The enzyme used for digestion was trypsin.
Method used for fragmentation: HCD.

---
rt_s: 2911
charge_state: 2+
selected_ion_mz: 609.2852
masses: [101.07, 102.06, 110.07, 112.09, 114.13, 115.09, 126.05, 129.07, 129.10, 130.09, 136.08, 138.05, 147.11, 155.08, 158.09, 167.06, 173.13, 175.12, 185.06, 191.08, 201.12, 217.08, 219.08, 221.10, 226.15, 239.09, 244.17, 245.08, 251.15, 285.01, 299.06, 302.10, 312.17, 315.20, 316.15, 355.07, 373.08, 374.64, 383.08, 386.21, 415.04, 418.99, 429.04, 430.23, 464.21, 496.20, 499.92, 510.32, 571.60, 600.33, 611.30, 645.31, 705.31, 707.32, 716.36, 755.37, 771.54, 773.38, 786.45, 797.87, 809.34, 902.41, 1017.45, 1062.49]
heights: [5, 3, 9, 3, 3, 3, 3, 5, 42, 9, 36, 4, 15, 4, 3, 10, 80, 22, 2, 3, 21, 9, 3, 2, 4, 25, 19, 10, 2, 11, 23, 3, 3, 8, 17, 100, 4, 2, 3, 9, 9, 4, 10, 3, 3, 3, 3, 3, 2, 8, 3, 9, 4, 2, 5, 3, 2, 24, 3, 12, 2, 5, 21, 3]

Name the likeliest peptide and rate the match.
* SLDEGASQDAPK 0.99

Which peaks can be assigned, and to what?
ion	m/z
immonium Q	101.07
immonium E	102.06
y1-H2O+	129.10
y1-NH3+	130.09
y1+	147.11
a2+	173.13
b2+	201.12
y2-H2O+	226.15
y2+	244.17
int. DEG	302.10
y3+	315.20
b3+	316.15
y4+	430.23
y6+	645.31
y7+	716.36
y8-H2O+	755.37
y8+	773.38
y9+	902.41
y10+	1017.45

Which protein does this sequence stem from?
RNA exonuclease 1 homolog (REXO1, Q8N1G1), residues 499 to 510.